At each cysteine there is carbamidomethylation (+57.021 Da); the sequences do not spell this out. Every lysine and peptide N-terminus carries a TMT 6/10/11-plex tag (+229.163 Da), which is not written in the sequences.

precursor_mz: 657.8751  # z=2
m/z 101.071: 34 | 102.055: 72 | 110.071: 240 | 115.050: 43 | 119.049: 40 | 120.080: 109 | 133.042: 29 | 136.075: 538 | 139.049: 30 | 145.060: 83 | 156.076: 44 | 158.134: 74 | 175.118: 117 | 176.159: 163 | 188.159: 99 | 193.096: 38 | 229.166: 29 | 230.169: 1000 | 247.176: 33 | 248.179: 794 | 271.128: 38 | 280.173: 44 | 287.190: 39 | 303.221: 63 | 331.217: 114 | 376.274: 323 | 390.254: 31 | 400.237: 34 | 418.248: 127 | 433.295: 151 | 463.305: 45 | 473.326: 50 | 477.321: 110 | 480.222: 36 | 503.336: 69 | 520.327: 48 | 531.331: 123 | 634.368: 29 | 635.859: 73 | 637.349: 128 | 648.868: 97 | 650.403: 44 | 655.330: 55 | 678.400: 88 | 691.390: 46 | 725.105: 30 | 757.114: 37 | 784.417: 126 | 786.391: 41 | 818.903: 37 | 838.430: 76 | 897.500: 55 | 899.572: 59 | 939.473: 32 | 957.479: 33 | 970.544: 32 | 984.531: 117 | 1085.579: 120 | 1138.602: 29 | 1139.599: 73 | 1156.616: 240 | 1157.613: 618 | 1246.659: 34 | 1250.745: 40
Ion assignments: y_1 = 376.274, y_2 = 477.321, y_3 = 637.349, y_4 = 784.417, y_5 = 897.500, y_6 = 984.531, b_1 = 331.217, b_2 = 418.248, b_3 = 531.331, b_4 = 678.400, b_5 = 838.430, b_6 = 939.473, b_2-H2O = 400.237, a_1 = 303.221, a_2 = 390.254, a_3 = 503.336, a_4 = 650.403, precursor-H2O++ = 648.868, Imm-F = 120.080, Imm-C(cam) = 133.042, whole tag = 230.169
Suggested sequence: TSLFCTK (very strong, 99%)
PTMs: only the fixed ones
Calculated mass: 1313.7419 Da
Mass error: -4.8 ppm
Intensity explained: 39%
Cleavages seen: 6 of 6
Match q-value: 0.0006
Protein: Uncharacterized protein (NEMVEDRAFT_v1g94229, A7RUS9)
Protein's organism: Nematostella vectensis
Neutral mass: 1313.736 Da

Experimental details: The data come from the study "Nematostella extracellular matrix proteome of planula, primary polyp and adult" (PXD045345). The biological material was derived from Nematostella vectensis. Recorded for this sample: material: decellularized mesoglea (extracellular matrix). Cleaved with trypsin. For these measurements the instrument was Q Exactive.